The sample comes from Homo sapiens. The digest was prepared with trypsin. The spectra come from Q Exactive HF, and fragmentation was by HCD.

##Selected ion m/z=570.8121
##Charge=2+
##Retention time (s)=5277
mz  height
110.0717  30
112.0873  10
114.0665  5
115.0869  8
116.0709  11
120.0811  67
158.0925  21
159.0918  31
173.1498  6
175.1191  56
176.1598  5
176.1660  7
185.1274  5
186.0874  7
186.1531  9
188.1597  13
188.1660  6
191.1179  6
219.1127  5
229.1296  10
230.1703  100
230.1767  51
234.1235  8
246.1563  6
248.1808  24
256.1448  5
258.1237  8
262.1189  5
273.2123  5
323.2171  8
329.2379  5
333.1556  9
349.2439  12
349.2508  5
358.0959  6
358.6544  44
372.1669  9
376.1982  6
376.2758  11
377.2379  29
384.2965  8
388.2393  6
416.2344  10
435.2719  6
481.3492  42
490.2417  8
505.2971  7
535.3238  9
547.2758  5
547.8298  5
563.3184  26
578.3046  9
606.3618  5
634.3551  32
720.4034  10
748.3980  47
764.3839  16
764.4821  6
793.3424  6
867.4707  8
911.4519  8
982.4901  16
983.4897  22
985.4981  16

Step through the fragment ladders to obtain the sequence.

The precursor at m/z 570.8121, charge 2+, has a neutral mass of 1139.610 Da.

The y ladder begins at 19.018 (water plus a proton) and is read from the C-terminus:
y1 175.1191: +156.1013 = R
y2 246.1563: +71.0372 = A
y? 578.3046: +332.1483 = unidentified residues
y? 764.3839: +186.0793 = W
From the end of the y ladder to the whole peptide (MH+): 376.23 = F with the terminal +229.16

b ladder as read from the N-terminus, with a proton (1.007) as the base:
b1 377.2379: +376.2306 = F with the terminal +229.16
b2 563.3184: +186.0805 = W
b3 634.3551: +71.0367 = A
b4 748.3980: +114.0429 = N
What is left from the last b ion to MH+ less water: 374.21 = unidentified residues

b 748.3980 plus y 246.1563 differs from the neutral mass plus two protons by 147.07 = F

Match: [TMT6plex]-FWANFAR, calculated mass 1139.608 Da.

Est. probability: 99%
Explained peaks: 230.17 = intact tag; 120.08 = imm F; 175.12 = y1; 748.40 = b4; 634.36 = b3; 159.09 = imm W; 377.24 = b1; 563.32 = b2; 158.09 = y1-NH3; 764.38 = y6; 349.24 = a1; 720.40 = a4; 112.09 = imm R-NH3; 229.13 = y2-NH3; 333.16 = internal ANF; 535.32 = a2; 578.30 = y5; 372.17 = internal WAN; 490.24 = y4-NH3; 376.20 = y3-NH3; 246.16 = y2; 606.36 = a3